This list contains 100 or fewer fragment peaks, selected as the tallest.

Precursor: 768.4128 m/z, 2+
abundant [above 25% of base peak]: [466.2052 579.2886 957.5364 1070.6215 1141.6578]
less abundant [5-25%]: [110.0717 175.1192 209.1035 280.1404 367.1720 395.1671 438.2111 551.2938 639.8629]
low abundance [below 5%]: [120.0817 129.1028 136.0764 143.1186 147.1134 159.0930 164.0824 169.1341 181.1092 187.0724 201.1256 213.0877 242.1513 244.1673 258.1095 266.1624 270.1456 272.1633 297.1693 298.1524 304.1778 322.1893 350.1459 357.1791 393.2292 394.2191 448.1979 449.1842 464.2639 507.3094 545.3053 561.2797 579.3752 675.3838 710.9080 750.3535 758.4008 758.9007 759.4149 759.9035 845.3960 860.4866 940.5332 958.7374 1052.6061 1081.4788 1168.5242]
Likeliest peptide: N[+0.9840]AAHALPTTLGALER (almost certain, 99%)
Precursor error: +0.4 ppm; Bonds covered: 9 of 14; Precursor neutral mass: 1534.811 Da
Ions assigned: H immonium (110.0717), y(1) (175.1192), int. AH-CO (181.1092), b(2) (187.0724), int. AH (209.1035), int. LGA (242.1513), b(3) (258.1095), int. TLG (272.1633), int. AAH (280.1404), int. HAL (322.1893), a(4) (367.1720), b(4) (395.1671), a(5) (438.2111), b(5)-H2O (448.1979), b(5)-NH3 (449.1842), b(5) (466.2052), y(5) (545.3053), b(12)-H2O++ (551.2938), b(6)-H2O (561.2797), b(6) (579.2886), y(12)++ (639.8629), y(13)++ (675.3838), y(14)++ (710.9080), prec-H2O++ (759.4149), prec-NH3++ (759.9035), y(8) (860.4866), y(9) (957.5364), y(10)-H2O (1052.6061), y(10) (1070.6215), y(11) (1141.6578)

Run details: This sample is of Homo sapiens origin. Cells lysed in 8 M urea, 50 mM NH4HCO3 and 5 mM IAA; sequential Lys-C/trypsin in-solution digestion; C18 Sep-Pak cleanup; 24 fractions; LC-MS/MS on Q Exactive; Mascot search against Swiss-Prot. The sample: run type: fraction series; strain: MHCC97H; material: cells; health: hepatocellular carcinoma; method: Q Exactive, data-dependent LC-MS/MS; fraction: fraction 5. The fragments were produced by HCD.